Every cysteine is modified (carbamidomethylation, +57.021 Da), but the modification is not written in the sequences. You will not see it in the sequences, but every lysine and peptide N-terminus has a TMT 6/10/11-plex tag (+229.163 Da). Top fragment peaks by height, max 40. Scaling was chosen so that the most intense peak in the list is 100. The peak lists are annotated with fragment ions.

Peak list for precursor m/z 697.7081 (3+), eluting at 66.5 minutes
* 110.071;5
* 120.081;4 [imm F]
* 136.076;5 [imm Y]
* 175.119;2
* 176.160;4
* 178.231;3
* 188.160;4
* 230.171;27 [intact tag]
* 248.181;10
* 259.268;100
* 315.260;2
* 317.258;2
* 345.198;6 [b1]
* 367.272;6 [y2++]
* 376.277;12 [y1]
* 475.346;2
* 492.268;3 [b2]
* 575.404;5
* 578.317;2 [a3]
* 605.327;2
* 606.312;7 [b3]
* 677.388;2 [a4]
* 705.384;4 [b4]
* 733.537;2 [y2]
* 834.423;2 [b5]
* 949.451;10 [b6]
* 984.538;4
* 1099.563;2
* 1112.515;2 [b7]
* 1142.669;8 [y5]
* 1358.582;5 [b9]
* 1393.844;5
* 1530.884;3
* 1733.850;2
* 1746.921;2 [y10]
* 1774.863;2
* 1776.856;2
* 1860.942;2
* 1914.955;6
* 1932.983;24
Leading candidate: DFNVEDYMDKK 99%
Mods: only the fixed ones
Chemical formula: C85[13C]12H150N17[15N]3O28S
Theoretical neutral mass: 2090.0963 Da
Matched intensity: 36%
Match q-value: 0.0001
Order not shown by the fragments: M8-D9

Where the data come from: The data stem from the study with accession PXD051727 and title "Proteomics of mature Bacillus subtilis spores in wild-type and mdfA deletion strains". The origin of the sample is Bacillus subtilis PY79. Conditions of this sample: strain: PY79; material: mature spores; extract: high pH reversed-phase peptide fraction; fraction: 4. For digestion, trypsin was used. Instrument for these spectra: Orbitrap Fusion.